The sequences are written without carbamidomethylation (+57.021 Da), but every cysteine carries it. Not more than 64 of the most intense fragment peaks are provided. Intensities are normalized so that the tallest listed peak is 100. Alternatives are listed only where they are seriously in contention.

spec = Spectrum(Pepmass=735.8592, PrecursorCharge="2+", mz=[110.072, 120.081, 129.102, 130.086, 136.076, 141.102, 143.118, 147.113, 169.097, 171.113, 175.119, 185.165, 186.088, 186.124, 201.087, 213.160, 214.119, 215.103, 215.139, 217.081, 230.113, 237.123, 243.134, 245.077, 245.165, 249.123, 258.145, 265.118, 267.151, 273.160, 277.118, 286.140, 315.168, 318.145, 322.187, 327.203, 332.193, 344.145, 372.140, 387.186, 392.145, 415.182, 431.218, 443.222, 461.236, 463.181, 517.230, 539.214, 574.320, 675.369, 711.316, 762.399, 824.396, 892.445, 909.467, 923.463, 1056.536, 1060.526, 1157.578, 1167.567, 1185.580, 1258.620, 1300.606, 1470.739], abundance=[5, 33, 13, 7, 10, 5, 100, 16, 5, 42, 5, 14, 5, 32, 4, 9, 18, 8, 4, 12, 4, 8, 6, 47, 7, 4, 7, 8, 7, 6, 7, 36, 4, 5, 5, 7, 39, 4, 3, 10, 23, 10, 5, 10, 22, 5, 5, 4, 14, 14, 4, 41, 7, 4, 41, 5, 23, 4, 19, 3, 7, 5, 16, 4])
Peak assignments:
* 120.081 = imm(F)
* 129.102 = y1-H2O
* 130.086 = y1-NH3
* 143.118 = a2
* 147.113 = y1
* 171.113 = b2
* 186.088 = int. GQ
* 215.103 = int. VD
* 215.139 = int. TL
* 217.081 = int. DE-CO
* 243.134 = int. LE
* 245.077 = int. DE
* 249.123 = int. EF-CO
* 258.145 = a3
* 277.118 = int. EF
* 286.140 = b3
* 315.168 = y3-NH3
* 332.193 = y3
* 344.145 = int. VDE
* 387.186 = a4
* 392.145 = int. DEF
* 415.182 = b4
* 443.222 = y4-H2O
* 461.236 = y4
* 539.214 = int. DEFF
* 574.320 = y5
* 675.369 = y6
* 762.399 = y7
* 892.445 = y8-NH3
* 909.467 = y8
* 1056.536 = y9
* 1167.567 = y10-H2O
* 1185.580 = y10
* 1300.606 = y11
Peptide call: AVDEFFSTLEGQK (confidence 99%)
Modifications: none
Monoisotopic mass: 1469.7038 Da
Precursor error: +0.0 ppm
Intensity explained: 74%
Backbone bonds with an ion: 10 of 12
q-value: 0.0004
Stretches of unproven order: A1-V2, G11-Q12

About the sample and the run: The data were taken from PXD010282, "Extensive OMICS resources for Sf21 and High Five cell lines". Species in the dataset: Spodoptera frugiperda and Trichoplusia ni. Recorded for this sample: strain: Sf21; material: cells; extract: tryptic peptides, high pH reversed-phase prefractionated; method: MaxQuant Andromeda peak list, HCD FTMS. Peptides were generated by digestion with trypsin. Note that fragments of known charge are reported as if singly charged.